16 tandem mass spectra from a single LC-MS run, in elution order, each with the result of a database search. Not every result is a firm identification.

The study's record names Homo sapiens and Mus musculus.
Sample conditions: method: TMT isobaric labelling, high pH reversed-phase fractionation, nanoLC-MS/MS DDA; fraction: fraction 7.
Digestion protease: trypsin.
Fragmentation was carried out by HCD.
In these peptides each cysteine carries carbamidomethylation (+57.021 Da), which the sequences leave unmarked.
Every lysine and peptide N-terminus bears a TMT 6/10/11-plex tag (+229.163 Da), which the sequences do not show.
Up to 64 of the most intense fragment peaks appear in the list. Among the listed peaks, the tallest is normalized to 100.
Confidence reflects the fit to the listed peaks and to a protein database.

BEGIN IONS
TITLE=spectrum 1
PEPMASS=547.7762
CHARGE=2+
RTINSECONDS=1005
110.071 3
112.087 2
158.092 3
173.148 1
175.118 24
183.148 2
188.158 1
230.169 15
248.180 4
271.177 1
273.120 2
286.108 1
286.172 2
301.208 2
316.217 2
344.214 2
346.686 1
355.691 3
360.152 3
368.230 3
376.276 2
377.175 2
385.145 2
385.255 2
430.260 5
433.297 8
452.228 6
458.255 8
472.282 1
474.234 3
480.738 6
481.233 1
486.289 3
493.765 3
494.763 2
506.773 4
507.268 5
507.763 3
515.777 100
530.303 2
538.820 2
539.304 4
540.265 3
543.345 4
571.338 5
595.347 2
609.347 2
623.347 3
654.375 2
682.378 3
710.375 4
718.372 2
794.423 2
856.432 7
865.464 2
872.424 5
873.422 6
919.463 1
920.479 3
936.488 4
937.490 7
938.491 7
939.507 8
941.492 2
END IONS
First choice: NNLM(+15.99)SDR
Conf.: tentative
Ion assignments: 515.777 (precursor-CH4SO²⁺), 175.118 (y1), 230.169 (whole tag), 458.255 (b2), 856.432 (b6-CH4SO), 430.260 (a2), 571.338 (b3), 543.345 (a3), 360.152 (y3-NH3), 158.092 (y1-NH3), 344.214 (b1), 273.120 (y2-NH3), 654.375 (b4-CH4SO), 316.217 (a1), 377.175 (y3), 112.087 (imm R-NH3), 718.372 (b4)
Likely interfering peptide: AGQHSPLR (2+), giving 385.255 (y3), 486.289 (b3), 609.347 (y5), 623.347 (b4), 710.375 (b5), 794.423 (y7)

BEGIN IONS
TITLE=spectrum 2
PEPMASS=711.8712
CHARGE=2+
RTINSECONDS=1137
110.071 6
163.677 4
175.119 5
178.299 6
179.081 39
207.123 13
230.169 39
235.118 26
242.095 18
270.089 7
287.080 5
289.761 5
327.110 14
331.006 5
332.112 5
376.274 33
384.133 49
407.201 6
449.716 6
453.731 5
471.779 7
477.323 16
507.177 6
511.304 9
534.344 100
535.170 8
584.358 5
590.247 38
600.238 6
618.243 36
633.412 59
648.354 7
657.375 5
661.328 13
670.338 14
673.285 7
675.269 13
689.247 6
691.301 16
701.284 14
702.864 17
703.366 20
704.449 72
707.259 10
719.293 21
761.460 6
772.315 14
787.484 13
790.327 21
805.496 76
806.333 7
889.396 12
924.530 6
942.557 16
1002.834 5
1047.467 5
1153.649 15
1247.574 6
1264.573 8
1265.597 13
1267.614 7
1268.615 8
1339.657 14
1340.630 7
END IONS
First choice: no confident match

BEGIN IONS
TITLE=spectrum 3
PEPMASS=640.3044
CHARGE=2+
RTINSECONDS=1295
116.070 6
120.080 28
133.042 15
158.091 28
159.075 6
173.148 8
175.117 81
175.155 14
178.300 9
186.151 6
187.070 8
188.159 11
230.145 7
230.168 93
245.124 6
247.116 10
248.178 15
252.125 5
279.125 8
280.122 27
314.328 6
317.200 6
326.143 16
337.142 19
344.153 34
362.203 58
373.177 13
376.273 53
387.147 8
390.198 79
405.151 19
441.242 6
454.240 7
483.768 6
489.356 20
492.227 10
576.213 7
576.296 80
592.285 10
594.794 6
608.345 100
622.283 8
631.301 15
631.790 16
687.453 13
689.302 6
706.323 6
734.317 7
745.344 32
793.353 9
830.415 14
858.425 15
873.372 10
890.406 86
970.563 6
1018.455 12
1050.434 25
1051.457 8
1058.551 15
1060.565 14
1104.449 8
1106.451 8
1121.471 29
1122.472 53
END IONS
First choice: CPSNGLCSR
Conf.: good
Modifications: only the fixed ones
Chemical formula: C47[13C]4H87N16[15N]O17S2
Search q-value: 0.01
Ion assignments: 230.168 (whole tag), 890.406 (y8), 175.117 (y1), 390.198 (b1), 362.203 (a1), 745.344 (b5), 158.091 (y1-NH3), 405.151 (y3-NH3), 631.790 (precursor-NH3²⁺), 858.425 (b6), 133.042 (imm C(cam)), 631.301 (precursor-H2O²⁺), 1018.455 (b7), 592.285 (y5), 873.372 (y8-NH3), 793.353 (y7), 245.124 (y2-NH3), 706.323 (y6), 689.302 (y6-NH3)

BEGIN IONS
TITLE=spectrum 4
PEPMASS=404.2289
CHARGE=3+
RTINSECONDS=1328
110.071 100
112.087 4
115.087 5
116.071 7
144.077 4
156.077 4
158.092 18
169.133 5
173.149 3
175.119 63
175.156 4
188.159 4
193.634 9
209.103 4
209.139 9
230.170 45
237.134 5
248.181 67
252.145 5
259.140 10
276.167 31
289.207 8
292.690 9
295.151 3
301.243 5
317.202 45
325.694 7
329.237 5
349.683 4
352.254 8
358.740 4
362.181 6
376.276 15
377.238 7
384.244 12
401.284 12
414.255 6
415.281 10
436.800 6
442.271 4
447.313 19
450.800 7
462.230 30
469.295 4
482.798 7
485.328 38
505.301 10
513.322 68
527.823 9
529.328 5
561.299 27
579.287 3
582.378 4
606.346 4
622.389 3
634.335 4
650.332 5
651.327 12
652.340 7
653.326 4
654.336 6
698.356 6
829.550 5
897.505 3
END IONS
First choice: SPVHVGETR
Conf.: good
Modifications: only the fixed ones
Chemical formula: C49[13C]4H88N15[15N]O16
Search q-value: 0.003
Ion assignments: 110.071 (imm H), 513.322 (b3), 175.119 (y1), 317.202 (b1), 230.170 (whole tag), 485.328 (a3), 276.167 (y2), 462.230 (y4), 561.299 (y5), 158.092 (y1-NH3), 259.140 (y2-NH3), 209.139 (int VH-CO), 289.207 (a1), 325.694 (b4²⁺), 698.356 (y6), 414.255 (b2), 237.134 (int VH), 349.683 (y6²⁺), 112.087 (imm R-NH3)

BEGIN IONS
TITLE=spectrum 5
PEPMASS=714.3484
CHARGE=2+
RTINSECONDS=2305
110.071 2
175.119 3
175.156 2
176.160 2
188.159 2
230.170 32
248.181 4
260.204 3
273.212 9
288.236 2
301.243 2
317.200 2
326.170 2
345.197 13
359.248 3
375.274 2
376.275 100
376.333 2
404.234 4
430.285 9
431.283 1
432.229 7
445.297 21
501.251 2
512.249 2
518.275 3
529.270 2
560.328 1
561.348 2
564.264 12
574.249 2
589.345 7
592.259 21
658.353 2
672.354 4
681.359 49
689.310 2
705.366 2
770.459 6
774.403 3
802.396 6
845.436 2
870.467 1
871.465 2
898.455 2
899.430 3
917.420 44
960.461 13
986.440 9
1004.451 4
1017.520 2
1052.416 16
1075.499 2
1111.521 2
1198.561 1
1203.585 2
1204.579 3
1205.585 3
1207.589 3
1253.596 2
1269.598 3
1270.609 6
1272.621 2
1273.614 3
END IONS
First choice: unknown

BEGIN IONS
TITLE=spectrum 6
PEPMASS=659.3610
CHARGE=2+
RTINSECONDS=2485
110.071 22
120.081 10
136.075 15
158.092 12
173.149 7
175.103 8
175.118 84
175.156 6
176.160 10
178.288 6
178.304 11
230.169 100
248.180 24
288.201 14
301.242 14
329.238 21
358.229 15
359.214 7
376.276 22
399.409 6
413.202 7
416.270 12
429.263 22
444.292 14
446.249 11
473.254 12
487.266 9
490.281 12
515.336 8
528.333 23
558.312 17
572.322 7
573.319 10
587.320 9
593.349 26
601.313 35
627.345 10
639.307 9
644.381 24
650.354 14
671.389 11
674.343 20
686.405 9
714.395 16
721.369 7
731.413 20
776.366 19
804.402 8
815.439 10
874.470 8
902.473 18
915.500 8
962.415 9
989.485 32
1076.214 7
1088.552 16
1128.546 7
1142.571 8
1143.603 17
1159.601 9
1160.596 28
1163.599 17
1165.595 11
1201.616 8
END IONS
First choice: VSVESPSIDR
Conf.: fair
Ion assignments: 230.169 (whole tag), 175.118 (y1), 989.485 (y9), 644.381 (b4), 329.238 (b1), 674.343 (y6), 731.413 (b5), 902.473 (y8), 1143.603 (b9), 301.242 (a1), 650.354 (precursor-H2O²⁺), 416.270 (b2), 158.092 (y1-NH3), 587.320 (y5), 915.500 (b7), 515.336 (b3), 413.202 (int VESP)

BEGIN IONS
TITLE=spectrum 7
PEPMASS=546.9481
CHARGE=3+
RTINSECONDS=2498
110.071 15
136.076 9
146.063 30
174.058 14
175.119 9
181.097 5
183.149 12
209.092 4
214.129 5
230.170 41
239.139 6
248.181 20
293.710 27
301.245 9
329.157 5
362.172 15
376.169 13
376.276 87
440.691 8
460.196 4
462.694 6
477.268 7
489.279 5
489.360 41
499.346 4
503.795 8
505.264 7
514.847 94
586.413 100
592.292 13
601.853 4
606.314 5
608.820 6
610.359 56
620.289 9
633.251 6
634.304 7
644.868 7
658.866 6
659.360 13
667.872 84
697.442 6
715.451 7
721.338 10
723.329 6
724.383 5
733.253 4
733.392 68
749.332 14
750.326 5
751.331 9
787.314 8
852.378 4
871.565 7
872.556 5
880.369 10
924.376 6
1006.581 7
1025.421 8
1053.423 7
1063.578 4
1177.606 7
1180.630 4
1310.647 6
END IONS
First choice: none found

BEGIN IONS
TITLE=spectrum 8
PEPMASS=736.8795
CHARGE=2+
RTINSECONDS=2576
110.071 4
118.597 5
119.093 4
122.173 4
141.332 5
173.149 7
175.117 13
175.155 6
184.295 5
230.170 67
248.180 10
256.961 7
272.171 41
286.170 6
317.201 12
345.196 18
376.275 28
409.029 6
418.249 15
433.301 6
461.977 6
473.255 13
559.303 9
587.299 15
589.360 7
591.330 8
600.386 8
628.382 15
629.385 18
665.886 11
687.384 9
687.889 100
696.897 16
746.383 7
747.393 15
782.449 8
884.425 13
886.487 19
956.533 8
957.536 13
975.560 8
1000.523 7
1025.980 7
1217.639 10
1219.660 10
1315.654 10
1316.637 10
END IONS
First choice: no reliable match

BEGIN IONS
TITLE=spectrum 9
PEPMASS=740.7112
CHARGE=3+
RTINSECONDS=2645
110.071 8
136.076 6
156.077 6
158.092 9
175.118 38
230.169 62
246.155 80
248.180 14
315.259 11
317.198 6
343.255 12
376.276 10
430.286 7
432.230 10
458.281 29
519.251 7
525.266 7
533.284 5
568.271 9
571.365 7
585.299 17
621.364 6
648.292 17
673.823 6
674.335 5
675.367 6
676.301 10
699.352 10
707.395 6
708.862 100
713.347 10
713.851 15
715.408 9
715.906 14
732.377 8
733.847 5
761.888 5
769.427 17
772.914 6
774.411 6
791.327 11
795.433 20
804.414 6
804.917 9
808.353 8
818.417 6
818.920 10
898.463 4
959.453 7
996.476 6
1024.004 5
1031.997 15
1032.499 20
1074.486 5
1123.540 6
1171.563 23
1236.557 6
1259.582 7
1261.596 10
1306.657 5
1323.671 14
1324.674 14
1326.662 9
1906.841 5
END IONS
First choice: unassigned

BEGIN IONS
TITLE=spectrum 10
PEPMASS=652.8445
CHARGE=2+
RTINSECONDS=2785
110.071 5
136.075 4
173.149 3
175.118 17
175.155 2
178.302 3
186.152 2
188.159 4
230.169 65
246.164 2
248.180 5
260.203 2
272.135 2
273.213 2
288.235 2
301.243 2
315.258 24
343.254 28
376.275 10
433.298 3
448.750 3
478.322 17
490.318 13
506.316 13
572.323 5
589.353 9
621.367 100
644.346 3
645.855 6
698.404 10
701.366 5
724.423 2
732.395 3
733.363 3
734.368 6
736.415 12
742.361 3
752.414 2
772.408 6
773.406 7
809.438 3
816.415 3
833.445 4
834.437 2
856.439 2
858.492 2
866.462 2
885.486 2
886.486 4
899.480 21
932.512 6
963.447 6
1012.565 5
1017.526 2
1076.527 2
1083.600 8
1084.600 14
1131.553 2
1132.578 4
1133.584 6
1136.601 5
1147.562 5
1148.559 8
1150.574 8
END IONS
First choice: LNDEAIMNR
Conf.: fair
Ion assignments: 230.169 (whole tag), 343.254 (b1), 315.258 (a1), 175.118 (y1), 772.408 (b5), 701.366 (b4), 572.323 (b3), 733.363 (y6), 885.486 (b6), 272.135 (y2-NH3)

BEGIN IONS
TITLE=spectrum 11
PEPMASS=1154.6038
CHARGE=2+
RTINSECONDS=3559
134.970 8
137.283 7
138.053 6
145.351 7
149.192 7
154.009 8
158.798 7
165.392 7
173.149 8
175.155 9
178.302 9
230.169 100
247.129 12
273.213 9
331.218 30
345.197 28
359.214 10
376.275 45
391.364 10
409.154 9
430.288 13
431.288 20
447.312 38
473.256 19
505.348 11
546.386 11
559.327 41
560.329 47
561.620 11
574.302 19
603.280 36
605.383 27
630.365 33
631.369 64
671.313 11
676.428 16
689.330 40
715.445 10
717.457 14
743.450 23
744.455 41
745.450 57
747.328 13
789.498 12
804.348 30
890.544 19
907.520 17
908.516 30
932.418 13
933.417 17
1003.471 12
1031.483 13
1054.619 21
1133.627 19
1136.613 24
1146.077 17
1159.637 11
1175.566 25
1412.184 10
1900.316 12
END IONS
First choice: DQTDDQVTIDSALATQK at M+1
Conf.: good
Modifications: only the fixed ones
Chemical formula: C91[13C]8H165N23[15N]2O37
Ion assignments: 230.169 (whole tag), 376.275 (y1), 689.330 (b4), 630.365 (y10-NH3²⁺), 804.348 (b5), 345.197 (b1), 605.383 (y3), 574.302 (b3), 473.256 (b2), 933.417 (b6 isotope), 676.428 (y4), 932.418 (b6), 1031.483 (b7), 789.498 (y5), 671.313 (b4-H2O)

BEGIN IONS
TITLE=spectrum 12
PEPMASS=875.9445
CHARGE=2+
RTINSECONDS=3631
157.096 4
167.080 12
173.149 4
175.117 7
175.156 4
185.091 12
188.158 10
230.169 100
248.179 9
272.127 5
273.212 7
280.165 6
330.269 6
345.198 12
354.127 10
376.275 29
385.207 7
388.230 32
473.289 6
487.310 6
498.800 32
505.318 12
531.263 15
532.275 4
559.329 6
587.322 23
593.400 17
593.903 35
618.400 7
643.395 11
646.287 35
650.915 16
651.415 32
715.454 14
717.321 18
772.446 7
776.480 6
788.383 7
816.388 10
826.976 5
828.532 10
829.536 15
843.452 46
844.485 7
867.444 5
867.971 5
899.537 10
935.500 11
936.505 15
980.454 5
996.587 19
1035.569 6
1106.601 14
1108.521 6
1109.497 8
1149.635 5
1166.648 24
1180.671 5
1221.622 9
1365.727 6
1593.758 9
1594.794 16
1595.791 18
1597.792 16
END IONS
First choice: no confident match

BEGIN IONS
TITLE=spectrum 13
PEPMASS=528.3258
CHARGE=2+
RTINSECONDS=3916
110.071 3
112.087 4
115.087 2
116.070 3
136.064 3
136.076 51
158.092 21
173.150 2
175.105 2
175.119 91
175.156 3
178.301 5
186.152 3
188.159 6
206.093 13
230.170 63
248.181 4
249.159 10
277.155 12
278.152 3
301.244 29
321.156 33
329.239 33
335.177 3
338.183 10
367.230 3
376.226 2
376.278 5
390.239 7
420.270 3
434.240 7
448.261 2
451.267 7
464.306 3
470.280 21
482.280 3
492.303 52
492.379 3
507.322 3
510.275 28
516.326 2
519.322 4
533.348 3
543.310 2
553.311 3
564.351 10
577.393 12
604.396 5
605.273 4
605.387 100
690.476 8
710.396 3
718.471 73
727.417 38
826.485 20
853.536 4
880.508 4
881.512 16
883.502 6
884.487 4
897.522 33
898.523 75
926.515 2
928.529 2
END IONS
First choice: unidentified

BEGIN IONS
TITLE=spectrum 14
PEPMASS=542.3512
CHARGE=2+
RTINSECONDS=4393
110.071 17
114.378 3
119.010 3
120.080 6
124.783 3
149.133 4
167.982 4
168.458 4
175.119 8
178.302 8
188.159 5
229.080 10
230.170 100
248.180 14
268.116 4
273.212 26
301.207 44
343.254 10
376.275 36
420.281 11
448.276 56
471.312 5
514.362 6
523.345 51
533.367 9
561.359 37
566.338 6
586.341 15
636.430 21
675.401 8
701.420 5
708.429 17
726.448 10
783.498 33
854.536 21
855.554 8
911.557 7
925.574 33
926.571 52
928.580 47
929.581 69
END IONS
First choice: unassigned

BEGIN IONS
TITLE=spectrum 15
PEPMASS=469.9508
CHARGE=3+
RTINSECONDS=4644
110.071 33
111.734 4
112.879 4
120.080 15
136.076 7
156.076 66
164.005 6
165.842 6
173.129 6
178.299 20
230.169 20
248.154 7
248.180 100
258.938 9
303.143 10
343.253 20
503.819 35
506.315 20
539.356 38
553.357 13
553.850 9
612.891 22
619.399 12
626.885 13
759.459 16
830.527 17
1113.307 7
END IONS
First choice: unidentified

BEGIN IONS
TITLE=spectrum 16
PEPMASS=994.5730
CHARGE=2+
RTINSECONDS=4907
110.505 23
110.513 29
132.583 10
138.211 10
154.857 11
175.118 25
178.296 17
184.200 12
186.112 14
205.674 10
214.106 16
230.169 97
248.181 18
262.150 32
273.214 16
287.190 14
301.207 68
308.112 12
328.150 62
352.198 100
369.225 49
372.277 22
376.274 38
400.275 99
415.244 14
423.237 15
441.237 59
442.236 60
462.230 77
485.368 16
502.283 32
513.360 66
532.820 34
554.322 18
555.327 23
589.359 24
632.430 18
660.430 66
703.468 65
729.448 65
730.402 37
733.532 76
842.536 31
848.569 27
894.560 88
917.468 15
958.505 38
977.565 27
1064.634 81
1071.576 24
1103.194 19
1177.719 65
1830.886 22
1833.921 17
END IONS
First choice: no reliable match